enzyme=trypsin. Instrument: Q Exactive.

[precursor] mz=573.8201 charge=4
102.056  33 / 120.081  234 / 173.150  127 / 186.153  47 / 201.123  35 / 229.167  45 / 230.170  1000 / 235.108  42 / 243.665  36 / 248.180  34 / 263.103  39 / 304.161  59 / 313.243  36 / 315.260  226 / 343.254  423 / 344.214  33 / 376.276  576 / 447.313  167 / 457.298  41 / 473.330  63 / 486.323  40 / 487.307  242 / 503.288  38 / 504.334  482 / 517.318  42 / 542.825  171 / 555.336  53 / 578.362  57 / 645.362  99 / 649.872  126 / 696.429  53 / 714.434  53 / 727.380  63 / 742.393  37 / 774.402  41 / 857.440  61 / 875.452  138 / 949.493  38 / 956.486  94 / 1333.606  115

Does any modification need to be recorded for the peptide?
Yes, record a TMT 6/10/11-plex tag on the N-terminus, a TMT 6/10/11-plex tag on K6 and a TMT 6/10/11-plex tag on K14.

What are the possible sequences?
#1 (tmt)-IPDGDK(tmt)VDFDDIQK(tmt) [99%]

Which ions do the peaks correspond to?
- 376.276: y1 +K(tmt)
- 504.334: y2 +Q
- 343.254: b1 +(tmt)-I
- 555.336: b3 +PD
- 727.380: b5 +GD
- 542.825: b6(2+) +K(tmt)
- 649.872: b8(2+) +VD
- 486.323: y2-H2O
- 487.307: y2-NH3
- 714.434: y4-H2O
- 315.260: a1
- 235.108: internal DF-CO
- 263.103: internal DF
- 742.393: internal PDGDK(tmt)
- 120.081: immonium F
- 230.170: whole tag

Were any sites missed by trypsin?
The number of missed sites is 1: after K6.

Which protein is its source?
Troponin T type 3b (Skeletal, fast) isoform X2 (tnnt3b, A0AB32TXX1), residues 92 to 105.

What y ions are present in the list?
y1 and y2.

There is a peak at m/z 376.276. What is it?
The ion at m/z 376.276 is y1, corresponding to the last residue (K), charge 1+.